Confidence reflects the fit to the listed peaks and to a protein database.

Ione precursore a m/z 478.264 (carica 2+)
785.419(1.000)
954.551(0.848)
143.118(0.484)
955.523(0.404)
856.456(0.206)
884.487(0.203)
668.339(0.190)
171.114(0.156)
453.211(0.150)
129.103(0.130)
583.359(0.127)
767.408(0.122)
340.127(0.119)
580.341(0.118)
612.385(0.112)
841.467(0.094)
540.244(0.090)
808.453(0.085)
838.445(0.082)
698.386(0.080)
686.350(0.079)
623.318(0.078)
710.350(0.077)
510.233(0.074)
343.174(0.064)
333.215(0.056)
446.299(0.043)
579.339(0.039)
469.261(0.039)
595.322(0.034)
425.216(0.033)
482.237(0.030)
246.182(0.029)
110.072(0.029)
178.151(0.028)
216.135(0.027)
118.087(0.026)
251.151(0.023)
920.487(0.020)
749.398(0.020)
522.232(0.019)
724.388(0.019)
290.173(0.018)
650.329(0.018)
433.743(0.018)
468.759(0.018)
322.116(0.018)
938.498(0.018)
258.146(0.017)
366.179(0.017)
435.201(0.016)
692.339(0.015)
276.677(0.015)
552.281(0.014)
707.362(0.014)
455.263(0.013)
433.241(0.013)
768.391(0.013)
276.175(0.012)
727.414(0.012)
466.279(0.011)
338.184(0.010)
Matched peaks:
118.087	y1
246.182	y2
333.215	y3
446.299	y4
583.359	y5
698.386	y6
785.419	y7
884.487	y8
171.114	b2
258.146	b3
510.233	b5
623.318	b6
710.350	b7
838.445	b8
767.408	y7-H2O
768.391	y7-NH3
433.743	y8-H2O++
692.339	b7-H2O
143.118	a2
482.237	a5
595.322	a6
469.261	parent-H2O++
955.523	parent
216.135	int. SK
251.151	int. HI
322.116	int. SDH-H2O
338.184	int. HIS
340.127	int. SDH
366.179	int. DHI
453.211	int. SDHI
466.279	int. HISK
110.072	Imm-H
Ranking: {"AVSDHISKV": "99%"}
Chemical formula: C41H70N12O14
Calculated monoisotopic mass: 954.5134 Da
Bonds covered: 8 of 8
Protein's organism: Homo sapiens
Observed mass: 954.513 Da
Order taken from the database: none

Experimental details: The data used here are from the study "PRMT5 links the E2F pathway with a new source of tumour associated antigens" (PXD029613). organism=Homo sapiens. The sample: strain: HCT116; material: colon cancer cells. Digestion: none; peptides measured without protease treatment. Which instrument? Orbitrap Fusion Lumos.